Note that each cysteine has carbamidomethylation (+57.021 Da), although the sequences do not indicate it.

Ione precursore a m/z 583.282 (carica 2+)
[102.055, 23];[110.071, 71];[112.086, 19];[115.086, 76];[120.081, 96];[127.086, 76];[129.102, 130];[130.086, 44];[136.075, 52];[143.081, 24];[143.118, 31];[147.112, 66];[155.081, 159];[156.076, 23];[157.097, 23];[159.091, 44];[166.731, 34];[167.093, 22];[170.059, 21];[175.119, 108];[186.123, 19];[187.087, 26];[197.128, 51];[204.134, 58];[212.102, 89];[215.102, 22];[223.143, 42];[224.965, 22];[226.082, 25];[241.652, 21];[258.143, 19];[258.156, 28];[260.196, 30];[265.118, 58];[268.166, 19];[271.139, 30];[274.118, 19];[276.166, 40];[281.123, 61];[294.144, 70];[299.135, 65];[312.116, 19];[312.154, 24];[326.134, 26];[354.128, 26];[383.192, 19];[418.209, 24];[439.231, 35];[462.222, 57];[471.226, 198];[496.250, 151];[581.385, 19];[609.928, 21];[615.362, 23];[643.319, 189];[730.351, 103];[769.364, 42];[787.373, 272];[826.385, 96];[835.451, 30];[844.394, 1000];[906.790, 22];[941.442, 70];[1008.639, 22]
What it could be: {"(-17.03)-QLPGGSFGYTR": "99%"}
Molecular formula: C53H76N14O16
Matched intensity: 70%
Observed mass: 1164.549 Da
Order not shown by the fragments: Q1-L2
Assignments: immonium R-NH3 at 112.086, immonium F at 120.081, internal PG-CO at 127.086, immonium Y at 136.075, internal PG at 155.081, y_1 at 175.119, a_2 at 197.128, internal PGG at 212.102, y_2-H2O at 258.156, internal YT at 265.118, internal LPG at 268.166, y_2 at 276.166, internal PGGS at 299.135, b_5-H2O at 418.209, y_3 at 439.231, y_9-H2O^2+ at 462.222, y_9^2+ at 471.226, y_4 at 496.250, y_5 at 643.319, y_6 at 730.351, y_7-H2O at 769.364, y_7 at 787.373, y_8-H2O at 826.385, y_8 at 844.394, y_9 at 941.442

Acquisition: The analysed material came from Homo sapiens. Conditions of this sample: clinical group: histologically normal; time: adult; material: liver; extract: basic reversed-phase peptide fractionation; method: basic reversed-phase fractionation, LTQ Orbitrap Velos; fraction: 13. For these spectra the fragmentation method was HCD.